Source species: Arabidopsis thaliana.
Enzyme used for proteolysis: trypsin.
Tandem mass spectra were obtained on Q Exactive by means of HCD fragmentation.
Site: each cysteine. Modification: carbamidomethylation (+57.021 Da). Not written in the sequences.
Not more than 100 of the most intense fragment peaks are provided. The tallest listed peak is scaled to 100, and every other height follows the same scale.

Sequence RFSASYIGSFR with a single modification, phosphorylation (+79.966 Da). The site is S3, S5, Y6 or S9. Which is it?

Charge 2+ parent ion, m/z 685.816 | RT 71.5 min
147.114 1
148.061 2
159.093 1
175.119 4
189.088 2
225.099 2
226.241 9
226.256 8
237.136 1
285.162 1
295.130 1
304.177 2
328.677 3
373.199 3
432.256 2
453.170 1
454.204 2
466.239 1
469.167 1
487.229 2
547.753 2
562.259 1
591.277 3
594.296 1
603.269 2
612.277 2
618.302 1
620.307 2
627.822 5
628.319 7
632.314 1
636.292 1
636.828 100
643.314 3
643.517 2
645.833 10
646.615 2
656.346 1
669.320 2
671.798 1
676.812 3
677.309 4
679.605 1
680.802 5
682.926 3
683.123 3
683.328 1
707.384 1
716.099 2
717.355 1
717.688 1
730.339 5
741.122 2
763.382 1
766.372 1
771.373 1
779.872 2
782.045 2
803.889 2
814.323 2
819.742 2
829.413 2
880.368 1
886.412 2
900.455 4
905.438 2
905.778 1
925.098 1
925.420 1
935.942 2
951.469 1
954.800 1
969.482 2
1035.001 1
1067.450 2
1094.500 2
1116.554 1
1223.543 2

The signal assigned to y7 at 829.413 and y8 at 900.455 is compatible with S3 and not with S5. The modification must be on S3, not on Y6, to fit y7 at 829.413 and y8 at 900.455. S3 accounts for y4 at 466.239, y7 at 829.413 and y8 at 900.455, which S9 cannot do. The modified site is S3, giving RFS(ph)ASYIGSFR.

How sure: firm, 99%
Identified fragments:
- y1, 175.119
- b2, 304.177
- b3-H3PO4, 373.199
- b3-H2O, 453.170
- y4, 466.239
- p-H3PO4++, 636.828
- p-H2O++, 676.812
- p-NH3++, 677.309
- y7, 829.413
- y8, 900.455
- b9-H3PO4, 951.469
- y9-H3PO4, 969.482
- y9, 1067.450
- y10-H3PO4, 1116.554